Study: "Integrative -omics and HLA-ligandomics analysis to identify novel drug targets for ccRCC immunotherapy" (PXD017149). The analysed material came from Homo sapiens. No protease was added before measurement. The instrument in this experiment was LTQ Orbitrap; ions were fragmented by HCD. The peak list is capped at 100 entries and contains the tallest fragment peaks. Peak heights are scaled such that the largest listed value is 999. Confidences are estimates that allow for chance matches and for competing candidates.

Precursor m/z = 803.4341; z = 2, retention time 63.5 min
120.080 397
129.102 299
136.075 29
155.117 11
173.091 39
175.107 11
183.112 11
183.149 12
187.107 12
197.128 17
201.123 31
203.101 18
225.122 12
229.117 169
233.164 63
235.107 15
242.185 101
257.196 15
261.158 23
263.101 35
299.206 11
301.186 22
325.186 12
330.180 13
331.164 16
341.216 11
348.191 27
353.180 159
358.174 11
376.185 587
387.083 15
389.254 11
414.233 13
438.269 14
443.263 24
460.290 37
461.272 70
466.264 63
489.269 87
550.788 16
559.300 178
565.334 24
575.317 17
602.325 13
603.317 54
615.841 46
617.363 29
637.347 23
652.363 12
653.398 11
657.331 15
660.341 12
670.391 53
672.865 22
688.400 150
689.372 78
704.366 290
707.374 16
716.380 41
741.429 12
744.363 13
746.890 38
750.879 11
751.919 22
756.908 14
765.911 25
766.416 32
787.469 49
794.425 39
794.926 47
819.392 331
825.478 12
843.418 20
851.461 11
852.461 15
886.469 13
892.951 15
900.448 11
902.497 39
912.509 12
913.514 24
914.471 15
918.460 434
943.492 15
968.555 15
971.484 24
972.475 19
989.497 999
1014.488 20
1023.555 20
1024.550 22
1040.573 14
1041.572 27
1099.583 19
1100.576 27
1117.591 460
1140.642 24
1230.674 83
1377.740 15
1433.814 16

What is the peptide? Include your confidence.
LDFLKAVDTNRASVG [firm]

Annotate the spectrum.
y10: 989.497
b3: 376.185
b10: 1117.591
y9: 918.460
immonium F: 120.080
y8: 819.392
y7: 704.366
b10^2: 559.300
b2: 229.117
b6: 688.400
internal LK: 242.185
b4: 489.269
y12: 1230.674
y13^2: 689.372
a4: 461.272
internal FL-CO: 233.164
y6: 603.317
b6-H2O: 670.391
b7: 787.469
p-H2O^2 13C: 794.926
y12^2: 615.841
b13^2: 716.380
p-H2O^2: 794.425
b8: 902.497
y14^2: 746.890
internal FLKA: 460.290
internal DF: 263.101
b14^2 13C: 766.416
a2: 201.123
b5: 617.363
a3: 348.191
b14^2: 765.911
y10-H2O: 971.484
b11^2: 637.347
internal FL: 261.158
b12^2: 672.865
y10-NH3: 972.475
b10-H2O: 1099.583
b13-H2O^2: 707.374
internal DF-CO: 235.107
y13: 1377.740
b14-H2O^2: 756.908
internal KAVD: 414.233
internal SV: 187.107
b3-H2O: 358.174
y2: 175.107
internal FLK: 389.254
y9-H2O: 900.448
internal KAV: 299.206

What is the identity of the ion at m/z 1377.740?
Peak at m/z 1377.740, assigned y13: the last 13 residues (FLKAVDTNRASVG), charge 1+.

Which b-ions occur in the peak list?
b2, b3, b4, b5, b6, b7, b8, b10, b11, b12, b13 and b14.